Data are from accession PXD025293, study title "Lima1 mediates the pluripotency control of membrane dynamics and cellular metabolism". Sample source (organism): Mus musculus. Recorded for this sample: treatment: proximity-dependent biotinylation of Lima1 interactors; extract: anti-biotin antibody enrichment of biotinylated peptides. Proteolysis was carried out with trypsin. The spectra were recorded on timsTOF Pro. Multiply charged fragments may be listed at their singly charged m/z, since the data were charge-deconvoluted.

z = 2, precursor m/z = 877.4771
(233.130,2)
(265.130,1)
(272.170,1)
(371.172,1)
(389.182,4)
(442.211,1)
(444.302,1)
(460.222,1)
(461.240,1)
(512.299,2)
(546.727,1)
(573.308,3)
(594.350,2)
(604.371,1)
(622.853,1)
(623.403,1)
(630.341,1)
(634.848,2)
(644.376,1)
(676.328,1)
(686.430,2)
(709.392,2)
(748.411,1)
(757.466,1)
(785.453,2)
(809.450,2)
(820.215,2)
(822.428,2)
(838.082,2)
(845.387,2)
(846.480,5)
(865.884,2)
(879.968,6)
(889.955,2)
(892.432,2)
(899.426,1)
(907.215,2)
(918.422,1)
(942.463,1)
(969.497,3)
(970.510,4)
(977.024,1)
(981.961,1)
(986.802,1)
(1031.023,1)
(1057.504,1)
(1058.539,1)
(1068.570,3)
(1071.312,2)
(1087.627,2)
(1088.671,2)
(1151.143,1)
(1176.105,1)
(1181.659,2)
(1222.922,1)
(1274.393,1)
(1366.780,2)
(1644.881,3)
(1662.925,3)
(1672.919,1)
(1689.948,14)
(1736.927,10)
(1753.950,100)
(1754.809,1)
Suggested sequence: M[+15.9949]IQAILVFNNHGKPR
How sure: 90%
Precursor mass error: -3.5 ppm | Matched intensity: 55% | Bond coverage: 8 of 14 | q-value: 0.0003 | Protein match: AP-3 complex subunit sigma-2 (Ap3s2, Q8BSZ2) | Protein's organism: Mus musculus | Neutral mass: 1752.940 Da
Assignments:
272.17: y2
594.35: y5
822.43: y7
969.50: y8
1068.57: y9
1181.66: y10
389.18: b3
460.22: b4
573.31: b5
785.45: b7
371.17: b3-H2O
442.21: b4-H2O
233.13: a2
757.47: a7
1753.95: parent